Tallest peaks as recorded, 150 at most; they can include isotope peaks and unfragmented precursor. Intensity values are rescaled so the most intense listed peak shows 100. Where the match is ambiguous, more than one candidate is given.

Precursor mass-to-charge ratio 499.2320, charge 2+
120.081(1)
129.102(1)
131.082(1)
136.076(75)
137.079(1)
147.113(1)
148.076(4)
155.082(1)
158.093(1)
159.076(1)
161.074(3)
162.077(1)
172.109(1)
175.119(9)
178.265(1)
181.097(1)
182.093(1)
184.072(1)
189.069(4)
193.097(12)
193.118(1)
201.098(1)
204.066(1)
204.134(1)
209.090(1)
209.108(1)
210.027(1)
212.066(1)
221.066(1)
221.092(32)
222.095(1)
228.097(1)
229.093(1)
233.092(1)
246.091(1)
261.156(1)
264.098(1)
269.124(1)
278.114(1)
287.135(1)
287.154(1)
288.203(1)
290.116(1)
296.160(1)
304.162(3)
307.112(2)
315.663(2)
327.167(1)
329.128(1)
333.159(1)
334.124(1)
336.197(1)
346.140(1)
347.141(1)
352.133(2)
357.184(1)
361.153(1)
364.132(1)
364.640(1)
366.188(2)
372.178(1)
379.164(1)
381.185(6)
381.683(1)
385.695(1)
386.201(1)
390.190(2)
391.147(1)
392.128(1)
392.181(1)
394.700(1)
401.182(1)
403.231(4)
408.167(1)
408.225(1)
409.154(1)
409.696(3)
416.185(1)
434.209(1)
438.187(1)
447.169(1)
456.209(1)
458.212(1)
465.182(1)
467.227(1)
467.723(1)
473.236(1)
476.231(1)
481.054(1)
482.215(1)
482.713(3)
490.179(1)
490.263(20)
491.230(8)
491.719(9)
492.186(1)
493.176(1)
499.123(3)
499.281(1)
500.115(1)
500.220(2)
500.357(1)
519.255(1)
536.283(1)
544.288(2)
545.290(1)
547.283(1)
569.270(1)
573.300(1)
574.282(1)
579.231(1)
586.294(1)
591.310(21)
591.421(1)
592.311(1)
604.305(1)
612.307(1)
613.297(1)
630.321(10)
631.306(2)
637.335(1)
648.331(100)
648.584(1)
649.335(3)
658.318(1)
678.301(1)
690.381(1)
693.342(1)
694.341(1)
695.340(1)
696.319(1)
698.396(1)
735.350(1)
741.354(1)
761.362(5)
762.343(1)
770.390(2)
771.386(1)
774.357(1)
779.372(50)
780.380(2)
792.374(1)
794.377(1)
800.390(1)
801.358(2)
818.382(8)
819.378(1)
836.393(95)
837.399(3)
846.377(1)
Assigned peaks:
175.119,y1
288.203,y2
403.231,y3
490.263,y4
547.283,y5
604.305,y6
158.093,y1-NH3
386.201,y3-NH3
473.236,y4-NH3
586.294,y6-H2O
278.114,internal YGG
379.164,internal TYGG
136.076,imm(Y)
137.079,imm(Y) 13C
Suggested sequence: ETYGGSDLR
Estimated probability: 90%
Mods: none | Precursor mass error: -1.8 ppm | Explained intensity: 20% | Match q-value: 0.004 | Protein match: V-set and immunoglobulin domain-containing protein 2 (Vsig2, Q9Z109) | Residues: 277-285 | Precursor neutral mass: 996.449 Da | Order taken from the database: E1-Y3
Further peaks fit a co-eluting peptide: YGMGTSVER (2+, m/z 500.23): b2 221.092, y2 304.162, b3 352.133, b4 409.154, y5 591.310, y6 648.331, y7 779.372, y8 836.393

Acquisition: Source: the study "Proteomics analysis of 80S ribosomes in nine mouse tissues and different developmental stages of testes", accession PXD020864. The biological material was derived from Mus musculus. Experimental condition: material: brain; time: adult; extract: 80S ribosome (monosome) proteins. Digestion protease: trypsin. Data were collected with HCD fragmentation on Orbitrap Fusion Lumos.